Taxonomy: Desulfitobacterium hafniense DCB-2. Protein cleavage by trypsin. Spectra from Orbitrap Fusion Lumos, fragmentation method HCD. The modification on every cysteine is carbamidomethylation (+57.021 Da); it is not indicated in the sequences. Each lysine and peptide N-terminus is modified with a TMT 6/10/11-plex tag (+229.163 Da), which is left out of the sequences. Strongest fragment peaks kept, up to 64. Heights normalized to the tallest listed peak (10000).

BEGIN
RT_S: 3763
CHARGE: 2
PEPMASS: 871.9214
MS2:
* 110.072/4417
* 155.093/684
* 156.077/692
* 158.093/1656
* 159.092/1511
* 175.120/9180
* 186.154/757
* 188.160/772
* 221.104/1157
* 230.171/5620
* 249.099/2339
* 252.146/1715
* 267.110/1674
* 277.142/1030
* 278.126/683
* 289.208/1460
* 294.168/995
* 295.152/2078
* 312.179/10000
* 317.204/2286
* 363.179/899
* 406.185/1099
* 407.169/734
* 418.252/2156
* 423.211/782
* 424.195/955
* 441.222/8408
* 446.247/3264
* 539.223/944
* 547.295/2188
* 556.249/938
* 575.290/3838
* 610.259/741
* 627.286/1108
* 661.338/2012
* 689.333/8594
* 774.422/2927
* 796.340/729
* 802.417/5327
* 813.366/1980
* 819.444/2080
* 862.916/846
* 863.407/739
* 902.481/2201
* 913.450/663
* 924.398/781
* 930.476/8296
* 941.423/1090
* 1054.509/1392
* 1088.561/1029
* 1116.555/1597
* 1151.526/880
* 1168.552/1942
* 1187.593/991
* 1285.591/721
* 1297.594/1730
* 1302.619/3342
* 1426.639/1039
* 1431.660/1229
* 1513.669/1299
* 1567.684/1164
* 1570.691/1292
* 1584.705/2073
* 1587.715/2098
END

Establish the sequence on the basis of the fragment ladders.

Precursor record: m/z 871.9214 | charge 2+ | neutral mass 1741.828 Da.

y ions, from the C-terminus, starting at water plus a proton (19.018):
y1 175.120: +156.102 = R
y2 312.179: +137.059 = H
y3 441.222: +129.043 = E
y4 556.249: +115.027 = D
y5 627.286: +71.037 = A
y6 813.366: +186.080 = W
y7 941.423: +128.057 = Q
y8 1054.509: +113.086 = L/I
y9 1168.552: +114.043 = N
y10 1297.594: +129.042 = E
y11 1426.639: +129.045 = E
Subtract the last y ion from the whole peptide (MH+): 316.20 = S with the terminal +229.16

b series, reading in from the N-terminus, initial value a proton (1.007):
b1 317.204: +316.197 = S with the terminal +229.16
b2 446.247: +129.043 = E
b3 575.290: +129.043 = E
b4 689.333: +114.043 = N
b5 802.417: +113.084 = L/I
b6 930.476: +128.059 = Q
b7 1116.555: +186.079 = W
b8 1187.593: +71.038 = A
b9 1302.619: +115.026 = D
b10 1431.660: +129.041 = E
The whole peptide (MH+ - H2O) lies 293.16 above the last b ion, matching a mass that would fit H + R

The assignment is SEENLQWADEHR, and calculation gives its mass as 1741.822 Da. The masses do not tell L from I, so that choice is not read from the ladders.

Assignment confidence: confident, 99%
Labelled peaks: 110.072 is immonium H | 158.093 is y1-NH3 | 159.092 is immonium W | 175.120 is y1 | 230.171 is whole tag | 249.099 is int EH-H2O | 267.110 is int EH | 289.208 is a1 | 294.168 is y2-H2O | 295.152 is y2-NH3 | 312.179 is y2 | 317.204 is b1 | 418.252 is a2 | 423.211 is y3-H2O | 424.195 is y3-NH3 | 441.222 is y3 | 446.247 is b2 | 539.223 is y4-NH3 | 547.295 is a3 | 556.249 is y4 | 575.290 is b3 | 610.259 is y5-NH3 | 627.286 is y5 | 661.338 is a4 | 689.333 is b4 | 774.422 is a5 | 796.340 is y6-NH3 | 802.417 is b5 | 813.366 is y6 | 862.916 is parent-H2O++ | 863.407 is parent-NH3++ | 902.481 is a6 | 913.450 is b6-NH3 | 924.398 is y7-NH3 | 930.476 is b6 | 941.423 is y7 | 1054.509 is y8 | 1088.561 is a7 | 1116.555 is b7 | 1151.526 is y9-NH3 | 1168.552 is y9 | 1187.593 is b8 | 1285.591 is b9-NH3 | 1297.594 is y10 | 1302.619 is b9 | 1426.639 is y11 | 1431.660 is b10